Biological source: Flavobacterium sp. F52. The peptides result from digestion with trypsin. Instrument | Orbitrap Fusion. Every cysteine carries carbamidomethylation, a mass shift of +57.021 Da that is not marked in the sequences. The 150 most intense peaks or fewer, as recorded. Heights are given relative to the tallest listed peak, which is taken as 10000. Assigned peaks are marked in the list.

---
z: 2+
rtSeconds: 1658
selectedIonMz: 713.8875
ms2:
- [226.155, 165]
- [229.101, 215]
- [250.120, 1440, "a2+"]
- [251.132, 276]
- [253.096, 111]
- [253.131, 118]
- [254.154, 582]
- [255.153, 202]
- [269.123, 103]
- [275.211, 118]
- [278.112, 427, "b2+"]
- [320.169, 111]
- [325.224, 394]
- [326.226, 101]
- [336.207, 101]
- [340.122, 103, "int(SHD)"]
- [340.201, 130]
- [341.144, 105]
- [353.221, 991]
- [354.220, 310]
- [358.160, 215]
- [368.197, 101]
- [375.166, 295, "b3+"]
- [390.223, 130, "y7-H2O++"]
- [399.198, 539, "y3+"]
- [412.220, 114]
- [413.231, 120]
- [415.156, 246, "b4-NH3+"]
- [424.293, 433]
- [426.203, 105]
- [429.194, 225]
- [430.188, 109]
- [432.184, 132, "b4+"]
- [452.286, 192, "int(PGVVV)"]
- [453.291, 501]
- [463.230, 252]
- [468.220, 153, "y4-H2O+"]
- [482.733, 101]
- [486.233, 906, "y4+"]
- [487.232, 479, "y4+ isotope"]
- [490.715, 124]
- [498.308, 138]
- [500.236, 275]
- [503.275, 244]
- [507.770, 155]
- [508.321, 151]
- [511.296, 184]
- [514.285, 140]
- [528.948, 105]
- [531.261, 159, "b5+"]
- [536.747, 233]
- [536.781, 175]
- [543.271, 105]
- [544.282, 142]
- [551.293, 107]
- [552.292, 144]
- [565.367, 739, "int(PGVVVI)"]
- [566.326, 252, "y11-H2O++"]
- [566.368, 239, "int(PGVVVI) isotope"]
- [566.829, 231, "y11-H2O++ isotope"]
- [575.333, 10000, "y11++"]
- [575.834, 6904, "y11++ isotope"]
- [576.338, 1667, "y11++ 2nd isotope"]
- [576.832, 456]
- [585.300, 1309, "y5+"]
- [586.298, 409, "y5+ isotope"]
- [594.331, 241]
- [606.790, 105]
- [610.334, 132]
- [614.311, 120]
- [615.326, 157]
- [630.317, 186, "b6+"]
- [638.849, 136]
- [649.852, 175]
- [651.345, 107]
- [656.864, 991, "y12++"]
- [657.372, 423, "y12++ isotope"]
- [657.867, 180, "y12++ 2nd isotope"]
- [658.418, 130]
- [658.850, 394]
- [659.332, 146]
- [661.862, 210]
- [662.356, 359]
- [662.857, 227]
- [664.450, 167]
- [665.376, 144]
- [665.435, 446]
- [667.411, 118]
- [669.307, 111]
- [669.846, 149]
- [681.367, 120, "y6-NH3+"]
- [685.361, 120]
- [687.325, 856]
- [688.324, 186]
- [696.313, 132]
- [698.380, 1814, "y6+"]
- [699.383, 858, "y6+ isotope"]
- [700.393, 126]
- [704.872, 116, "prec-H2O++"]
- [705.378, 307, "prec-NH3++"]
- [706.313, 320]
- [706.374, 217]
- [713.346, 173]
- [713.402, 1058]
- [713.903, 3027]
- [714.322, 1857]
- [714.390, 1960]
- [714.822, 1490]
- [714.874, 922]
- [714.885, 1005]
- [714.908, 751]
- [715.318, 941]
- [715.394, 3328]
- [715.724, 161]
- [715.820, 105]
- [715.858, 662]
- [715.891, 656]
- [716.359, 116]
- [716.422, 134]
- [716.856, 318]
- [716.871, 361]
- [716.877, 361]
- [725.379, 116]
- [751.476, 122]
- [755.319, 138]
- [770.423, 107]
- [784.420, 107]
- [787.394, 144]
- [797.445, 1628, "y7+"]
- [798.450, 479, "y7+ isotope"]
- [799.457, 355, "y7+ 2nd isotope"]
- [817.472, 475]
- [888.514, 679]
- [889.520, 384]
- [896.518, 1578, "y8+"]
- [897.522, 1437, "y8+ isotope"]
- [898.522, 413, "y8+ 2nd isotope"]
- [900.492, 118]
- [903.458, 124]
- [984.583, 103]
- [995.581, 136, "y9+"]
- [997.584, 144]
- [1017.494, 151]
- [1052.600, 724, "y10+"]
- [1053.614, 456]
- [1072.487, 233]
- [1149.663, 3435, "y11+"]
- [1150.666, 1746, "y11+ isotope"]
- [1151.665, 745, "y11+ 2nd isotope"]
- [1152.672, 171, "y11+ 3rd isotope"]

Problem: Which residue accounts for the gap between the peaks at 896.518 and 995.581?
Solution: The distance between the peaks is 99.063, which fits the residue mass of valine (V), 99.068.

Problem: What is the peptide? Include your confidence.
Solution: NYPGVVVIVSHDK (near certain, 99%)